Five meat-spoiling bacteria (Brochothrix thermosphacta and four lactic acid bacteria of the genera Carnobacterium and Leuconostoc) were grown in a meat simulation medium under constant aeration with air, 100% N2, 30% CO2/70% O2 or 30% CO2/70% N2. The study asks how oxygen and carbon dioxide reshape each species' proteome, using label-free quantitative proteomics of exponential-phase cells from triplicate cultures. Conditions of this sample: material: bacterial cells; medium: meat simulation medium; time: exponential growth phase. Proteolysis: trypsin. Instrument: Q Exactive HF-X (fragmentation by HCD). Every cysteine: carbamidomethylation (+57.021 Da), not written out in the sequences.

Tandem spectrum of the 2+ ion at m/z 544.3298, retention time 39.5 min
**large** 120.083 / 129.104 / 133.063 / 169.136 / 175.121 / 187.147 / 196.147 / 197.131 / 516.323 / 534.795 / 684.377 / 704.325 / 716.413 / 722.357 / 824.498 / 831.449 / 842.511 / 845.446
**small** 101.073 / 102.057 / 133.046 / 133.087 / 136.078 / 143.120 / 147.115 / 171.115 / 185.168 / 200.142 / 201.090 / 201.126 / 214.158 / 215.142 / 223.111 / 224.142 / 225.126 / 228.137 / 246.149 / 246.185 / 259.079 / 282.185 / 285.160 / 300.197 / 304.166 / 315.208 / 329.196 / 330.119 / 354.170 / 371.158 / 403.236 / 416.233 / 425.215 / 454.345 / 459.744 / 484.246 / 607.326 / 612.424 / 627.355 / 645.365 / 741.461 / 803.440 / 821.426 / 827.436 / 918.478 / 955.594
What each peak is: 133.063 is y(1), 246.149 is y(2), 454.345 is b(4), 741.461 is b(7), 842.511 is b(8), 955.594 is b(9), 228.137 is y(2)-H2O, 824.498 is b(8)-H2O, 102.057 is imm. E
Matches:
#1 KILVSAETIN, fairly confident
Mods: none; Precursor mass error: +15.2 ppm; Share of listed intensity explained: 19%; Backbone bonds with an ion: 4 of 9; Protein match: DUF951 domain-containing protein (CKN69_02370, A0A2R8A433); Protein's organism: Carnobacterium divergens
Apparently also in the isolation window: RLIEDGFVCQSGPR, charge 3, m/z 545.28; its peaks: 175.121 is y(1), 329.196 is y(3), 416.233 is y(4), 627.355 is b(5), 684.377 is b(6), 704.325 is y(6), 831.449 is b(7)